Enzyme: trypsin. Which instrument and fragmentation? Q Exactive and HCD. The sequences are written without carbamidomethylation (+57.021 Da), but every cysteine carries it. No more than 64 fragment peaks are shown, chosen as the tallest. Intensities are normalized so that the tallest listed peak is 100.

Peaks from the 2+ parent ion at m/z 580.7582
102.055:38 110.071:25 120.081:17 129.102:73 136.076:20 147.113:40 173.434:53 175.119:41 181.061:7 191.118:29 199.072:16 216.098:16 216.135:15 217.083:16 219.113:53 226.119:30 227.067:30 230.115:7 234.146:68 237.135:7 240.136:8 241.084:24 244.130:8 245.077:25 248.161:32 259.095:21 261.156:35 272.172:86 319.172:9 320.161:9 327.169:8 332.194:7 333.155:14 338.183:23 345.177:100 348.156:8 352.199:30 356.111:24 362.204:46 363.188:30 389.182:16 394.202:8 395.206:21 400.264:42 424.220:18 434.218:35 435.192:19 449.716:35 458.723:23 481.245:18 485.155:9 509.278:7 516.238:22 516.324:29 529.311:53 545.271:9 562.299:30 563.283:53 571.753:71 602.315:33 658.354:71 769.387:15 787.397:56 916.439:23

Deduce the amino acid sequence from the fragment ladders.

The precursor's neutral mass is 1159.502 Da, given m/z 580.7582 and charge 2+.

The y ladder begins at 19.018 (water plus a proton) and is read from the C-terminus:
y1 175.119: +156.101 = R
y2 272.172: +97.053 = P
y3 400.264: +128.092 = K
y4 529.311: +129.047 = E
y5 658.354: +129.043 = E
y6 787.397: +129.043 = E
y7 916.439: +129.042 = E
From the last y ion to the whole peptide (MH+): 244.07 = a gap (could be D + E, or M(+15.99) + P, in either order)

Combined: {244.07}EEEEKPR. These steps give only the mass of each gap.

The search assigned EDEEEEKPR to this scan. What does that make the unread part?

- ED: calculated 244.070, observed 244.07
Peptide mass: 1159.499 Da (calculated).

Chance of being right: 99%
Annotation:
a1	102.055
y1	175.119
a2	217.083
b2-H2O	227.067
b2	245.077
y2	272.172
b3-H2O	356.111
y6++	394.202
y3	400.264
y7-H2O++	449.716
y7++	458.723
b4-H2O	485.155
y8++	516.238
y4	529.311
prec-H2O++	571.753
y5	658.354
y6-H2O	769.387
y6	787.397
y7	916.439